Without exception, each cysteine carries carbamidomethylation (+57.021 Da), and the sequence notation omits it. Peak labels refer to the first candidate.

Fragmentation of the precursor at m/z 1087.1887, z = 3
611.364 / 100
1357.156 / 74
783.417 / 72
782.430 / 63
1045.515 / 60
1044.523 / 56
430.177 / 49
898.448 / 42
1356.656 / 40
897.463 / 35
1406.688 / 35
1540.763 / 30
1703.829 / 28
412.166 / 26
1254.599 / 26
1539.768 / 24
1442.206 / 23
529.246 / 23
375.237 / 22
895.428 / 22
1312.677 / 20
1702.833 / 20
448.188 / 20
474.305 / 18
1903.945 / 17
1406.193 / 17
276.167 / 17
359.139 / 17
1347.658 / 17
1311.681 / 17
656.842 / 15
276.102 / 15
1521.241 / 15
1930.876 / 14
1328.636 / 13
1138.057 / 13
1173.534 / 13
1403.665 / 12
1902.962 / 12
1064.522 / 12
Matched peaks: 276.167 = y2, 375.237 = y3, 474.305 = y4, 611.364 = y5, 783.417 = y7, 898.448 = y8, 1045.515 = y9, 1312.677 = y12, 656.842 = y12^2, 1540.763 = y16, 1703.829 = y17, 1903.945 = y19, 1064.522 = y21^2, 1138.057 = y22^2, 1328.636 = y25^2, 1357.156 = y26^2, 1406.688 = y27^2, 1442.206 = y28^2, 1521.241 = y30^2, 276.102 = b3, 448.188 = b5, 359.139 = b4-H2O, 430.177 = b5-H2O, 529.246 = b6-H2O
Best hit: SMGTAVGFSFFSHSIYGGGGPGIFN[Deamidated]GN[Deamidated]HVVTR - 95%
Formula: C147H211N39O44S
Calculated mass: 3258.5193 Da
Precursor error: +7.7 ppm
Cleavages seen: 19 of 31
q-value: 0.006
Precursor neutral mass: 3258.544 Da
Order taken from the database: S1-M2, F8-F10, S12-H13, S14-I15, P21-I23, G26-N27, T31-R32

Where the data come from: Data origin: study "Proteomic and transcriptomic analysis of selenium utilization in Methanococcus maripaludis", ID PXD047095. The sample originates from Methanococcus maripaludis. Recorded for this sample: strain: JJ (DSM 2067); genome: CP026606; material: cells; medium: McSe medium. Digested with trypsin. Spectra were acquired by HCD fragmentation; the instrument was Q Exactive.